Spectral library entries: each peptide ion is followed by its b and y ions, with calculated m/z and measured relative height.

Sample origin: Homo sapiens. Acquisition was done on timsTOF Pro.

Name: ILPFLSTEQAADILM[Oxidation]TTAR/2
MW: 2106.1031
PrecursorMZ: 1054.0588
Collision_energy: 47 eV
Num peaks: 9
347.204 40 y3
471.297 59 b4
584.381 27 b5
595.287 56 y5
708.371 100 y6
821.455 50 y7
901.503 65 b8
1171.636 23 b11
1206.615 17 y11

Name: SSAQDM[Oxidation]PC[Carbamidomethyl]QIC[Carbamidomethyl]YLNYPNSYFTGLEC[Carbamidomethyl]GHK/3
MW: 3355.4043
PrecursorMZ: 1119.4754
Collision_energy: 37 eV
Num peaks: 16
374.167 41 b4
489.194 88 b5
501.224 44 y4
524.748 100 y9(2+)
630.266 46 y5
636.229 44 b6
649.795 54 y11(2+)
755.343 64 y13(2+)
836.875 51 y14(2+)
893.896 34 y15(2+)
1021.371 48 b9
1048.488 60 y9
1111.985 60 y18(2+)
1134.455 36 b10
1361.098 13 y22(2+)
1412.626 10 y12

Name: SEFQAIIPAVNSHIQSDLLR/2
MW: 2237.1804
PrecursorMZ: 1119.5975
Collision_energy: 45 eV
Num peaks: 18
288.203 44 y2
364.150 39 b3
401.287 42 y3
492.209 50 b4
516.314 16 y4
563.246 100 b5
603.346 57 y5
676.330 70 b6
731.405 9 y6
789.414 96 b7
844.489 20 y7
886.467 24 b8
957.504 19 b9
981.548 24 y8
1068.580 50 y9
1182.623 51 y10
1449.781 38 y13
1562.865 15 y14

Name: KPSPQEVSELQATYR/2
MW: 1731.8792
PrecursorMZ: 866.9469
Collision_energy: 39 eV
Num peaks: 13
313.187 57 b3
338.182 50 y2
510.267 100 y4
538.298 34 b5
638.326 68 y5
667.341 38 b6
751.410 23 y6
853.441 41 b8
967.484 23 y8
982.484 27 b9
1066.553 21 y9
1095.568 39 b10
1507.739 9 y13

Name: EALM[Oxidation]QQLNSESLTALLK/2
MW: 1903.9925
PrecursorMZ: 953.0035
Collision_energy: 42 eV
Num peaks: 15
314.171 60 b3
373.281 16 y3
444.318 51 y4
545.366 36 y5
589.265 65 b5
717.324 41 b6
745.482 78 y7
830.408 38 b7
874.524 94 y8
944.451 17 b8
961.556 59 y9
1075.599 100 y10
1160.525 33 b10
1444.801 44 y13
1645.810 44 b15

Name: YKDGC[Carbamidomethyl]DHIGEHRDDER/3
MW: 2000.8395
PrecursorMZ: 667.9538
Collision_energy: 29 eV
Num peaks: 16
292.166 63 b2
304.162 43 y2
407.193 34 b3
414.191 88 y6(2+)
534.215 37 y4
624.245 23 b5
632.295 63 y10(2+)
689.808 42 y11(2+)
690.317 61 y5
739.272 53 b6
769.824 100 y12(2+)
798.334 27 y13(2+)
849.850 80 b14(2+)
855.848 50 y14(2+)
876.331 22 b7
989.415 18 b8

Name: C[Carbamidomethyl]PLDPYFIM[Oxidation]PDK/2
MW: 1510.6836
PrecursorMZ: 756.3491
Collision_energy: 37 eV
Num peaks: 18
258.091 37 b2
262.140 38 y2
359.193 85 y3
371.175 99 b3
486.202 100 b4
506.228 34 y4
583.254 30 b5
619.312 42 y5
746.318 49 b6
766.380 28 y6
893.386 26 b7
929.444 39 y7
1006.470 6 b8
1026.496 65 y8
1141.523 41 y9
1153.506 6 b9
1250.558 13 b10
1254.608 34 y10

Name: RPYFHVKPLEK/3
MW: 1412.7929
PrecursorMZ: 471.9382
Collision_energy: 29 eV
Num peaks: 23
254.161 46 b2
276.155 42 y2
351.180 33 b5(2+)
389.239 50 y3
400.714 55 b6(2+)
417.224 67 b3
425.761 14 y7(2+)
464.761 89 b7(2+)
486.292 86 y4
499.295 53 y8(2+)
513.288 36 b8(2+)
564.293 81 b4
569.830 34 b9(2+)
614.387 40 y5
629.353 30 y10(2+)
634.351 34 b10(2+)
701.352 100 b5
713.456 25 y6
800.420 28 b6
850.515 11 y7
928.515 24 b7
997.583 14 y8
1138.652 26 b9

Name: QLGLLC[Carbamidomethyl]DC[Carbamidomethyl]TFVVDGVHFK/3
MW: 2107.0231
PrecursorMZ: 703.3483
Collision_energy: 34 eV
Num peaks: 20
242.150 68 b2
294.181 35 y2
299.171 52 b3
412.255 42 b4
431.240 57 y3
524.285 57 y9(2+)
525.340 65 b5
530.309 24 y4
587.330 22 y5
685.370 60 b6
702.357 45 y6
792.353 100 y13(2+)
800.397 9 b7
801.425 94 y7
848.895 63 y14(2+)
900.494 36 y8
1047.562 50 y9
1148.610 81 y10
1208.544 37 b10
1308.641 19 y11

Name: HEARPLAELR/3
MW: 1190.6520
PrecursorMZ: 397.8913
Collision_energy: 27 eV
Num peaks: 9
267.109 100 b2
288.203 53 y2
388.214 87 b7(2+)
417.246 24 y3
463.283 32 y8(2+)
488.283 44 y4
527.804 75 y9(2+)
601.367 71 y5
698.420 40 y6

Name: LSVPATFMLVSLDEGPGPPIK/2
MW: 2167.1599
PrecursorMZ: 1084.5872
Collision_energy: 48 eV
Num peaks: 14
454.302 65 y4
569.329 94 b6
608.377 65 y6
665.398 32 y7
716.398 29 b7
794.441 71 y8
847.438 40 b8
909.468 100 y9
960.522 64 b9
1022.552 82 y10
1109.584 93 y11
1208.652 53 y12
1321.736 51 y13
1452.777 50 y14

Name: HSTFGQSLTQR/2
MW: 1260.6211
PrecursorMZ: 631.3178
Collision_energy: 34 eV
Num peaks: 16
225.098 33 b2
326.146 48 b3
404.225 40 y3
473.214 54 b4
517.309 18 y4
530.236 46 b5
604.341 74 y5
658.294 32 b6
732.400 43 y6
745.326 67 b7
789.421 44 y7
858.410 28 b8
936.490 100 y8
1037.537 61 y9
1087.517 34 b10
1124.569 49 y10

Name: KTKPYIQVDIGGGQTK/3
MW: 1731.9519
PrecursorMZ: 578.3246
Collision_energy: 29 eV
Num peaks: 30
230.150 13 b2
248.160 15 y2
330.687 15 y7(2+)
358.245 18 b3
366.226 9 b6(2+)
376.219 6 y3
430.255 18 b7(2+)
433.241 12 y4
455.298 9 b4
479.790 13 b8(2+)
490.262 15 y5
501.764 18 y10(2+)
537.303 32 b9(2+)
547.283 100 y6
593.845 11 b10(2+)
618.361 15 b5
660.367 48 y7
688.364 11 y13(2+)
731.445 19 b6
752.412 16 y14(2+)
775.394 29 y8
793.930 8 b15(2+)
802.936 17 y15(2+)
859.504 18 b7
874.463 27 y9
958.572 9 b8
1002.521 8 y10
1073.599 9 b9
1115.605 5 y11
1278.669 6 y12